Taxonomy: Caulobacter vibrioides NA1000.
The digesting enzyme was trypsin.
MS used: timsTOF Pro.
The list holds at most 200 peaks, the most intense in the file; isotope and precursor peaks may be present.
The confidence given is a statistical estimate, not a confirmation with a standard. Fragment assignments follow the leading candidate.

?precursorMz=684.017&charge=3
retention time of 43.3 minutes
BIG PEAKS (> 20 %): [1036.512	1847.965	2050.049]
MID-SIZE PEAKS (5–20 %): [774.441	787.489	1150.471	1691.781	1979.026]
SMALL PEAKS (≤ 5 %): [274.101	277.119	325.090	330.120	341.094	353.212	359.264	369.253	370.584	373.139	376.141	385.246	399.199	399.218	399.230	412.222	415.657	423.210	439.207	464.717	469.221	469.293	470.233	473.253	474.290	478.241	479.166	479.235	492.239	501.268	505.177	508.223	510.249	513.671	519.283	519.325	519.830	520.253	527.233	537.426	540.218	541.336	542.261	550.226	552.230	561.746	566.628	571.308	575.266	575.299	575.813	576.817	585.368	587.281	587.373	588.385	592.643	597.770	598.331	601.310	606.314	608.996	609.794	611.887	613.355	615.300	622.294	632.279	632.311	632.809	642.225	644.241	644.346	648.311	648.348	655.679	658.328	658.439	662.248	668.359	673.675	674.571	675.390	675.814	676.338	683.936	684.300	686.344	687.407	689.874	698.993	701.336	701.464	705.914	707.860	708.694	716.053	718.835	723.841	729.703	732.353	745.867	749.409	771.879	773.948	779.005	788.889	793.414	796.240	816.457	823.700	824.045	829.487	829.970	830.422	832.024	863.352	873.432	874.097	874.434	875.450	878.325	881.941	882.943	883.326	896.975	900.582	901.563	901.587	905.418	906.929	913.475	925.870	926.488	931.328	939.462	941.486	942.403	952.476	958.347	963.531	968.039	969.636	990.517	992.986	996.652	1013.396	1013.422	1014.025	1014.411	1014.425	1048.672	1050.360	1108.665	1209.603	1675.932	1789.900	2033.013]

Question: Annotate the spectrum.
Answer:
- 359.26: y(3)+ +VLK
- 474.29: y(4)+ +D
- 587.37: y(5)+ +I
- 787.49: y(7)+ +SL
- 900.58: y(8)+ +L
- 519.33: y(9)++ +H
- 1108.67: y(10)+ +A
- 773.95: y(14)++
- 1675.93: y(15)+ +E
- 1847.97: y(17)+ +GD
- 1979.03: y(18)+ +M
- 1013.42: b(10)+
- 1150.47: b(11)+ +H
- 632.28: b(12)++ +L
- 675.81: b(13)++ +S
- 732.35: b(14)++ +L
- 788.89: b(15)++ +I
- 1691.78: b(16)+ +D
- 952.48: b(18)++ +VL
- 385.25: y(7)-H2O++
- 2050.05: precursor+
- 519.83: y(9)++ M+1
- 901.59: y(8)+ M+1
- 1014.43: b(10)+ M+1

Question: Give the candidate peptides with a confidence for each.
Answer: AMGDEHGMIAHLSLIDVLK (confident)